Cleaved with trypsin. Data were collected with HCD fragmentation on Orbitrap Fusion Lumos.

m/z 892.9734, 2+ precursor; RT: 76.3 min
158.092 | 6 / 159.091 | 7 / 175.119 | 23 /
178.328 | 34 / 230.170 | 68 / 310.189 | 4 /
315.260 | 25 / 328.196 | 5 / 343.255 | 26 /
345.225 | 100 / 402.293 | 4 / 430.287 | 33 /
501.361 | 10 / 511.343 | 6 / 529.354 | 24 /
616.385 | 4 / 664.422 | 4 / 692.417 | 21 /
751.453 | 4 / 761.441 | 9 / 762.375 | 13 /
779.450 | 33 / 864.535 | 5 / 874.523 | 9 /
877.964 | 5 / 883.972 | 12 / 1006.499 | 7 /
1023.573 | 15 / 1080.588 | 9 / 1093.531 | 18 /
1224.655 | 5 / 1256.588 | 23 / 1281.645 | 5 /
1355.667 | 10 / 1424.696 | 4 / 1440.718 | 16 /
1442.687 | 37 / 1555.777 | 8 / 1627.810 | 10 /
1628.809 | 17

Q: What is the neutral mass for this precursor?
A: Neutral mass = 2 × (m/z − 1.00728) = 1783.932 Da.

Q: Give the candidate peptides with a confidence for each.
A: [+229.1629]-ISVYSIMGGSTDGLR (confidence 99%)

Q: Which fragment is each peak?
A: 345.225 (y3), 230.170 (whole tag), 1442.687 (y14), 430.287 (b2), 779.450 (b5), 343.255 (b1), 315.260 (a1), 529.354 (b3), 1256.588 (y12), 175.119 (y1), 692.417 (b4), 1093.531 (y11), 1440.718 (b12), 1023.573 (b7), 762.375 (y8), 883.972 (precursor-H2O 2+), 501.361 (a3), 1355.667 (y13), 874.523 (b6-H2O), 761.441 (b5-H2O), 1080.588 (b8), 1006.499 (y10), 158.092 (y1-NH3), 511.343 (b3-H2O), 328.196 (y3-NH3), 1224.655 (b10), 664.422 (a4), 1424.696 (y14-H2O), 402.293 (a2), 751.453 (a5)

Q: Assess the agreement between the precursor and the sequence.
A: The m/z should be 892.9743 in theory, so the error is -1.1 ppm.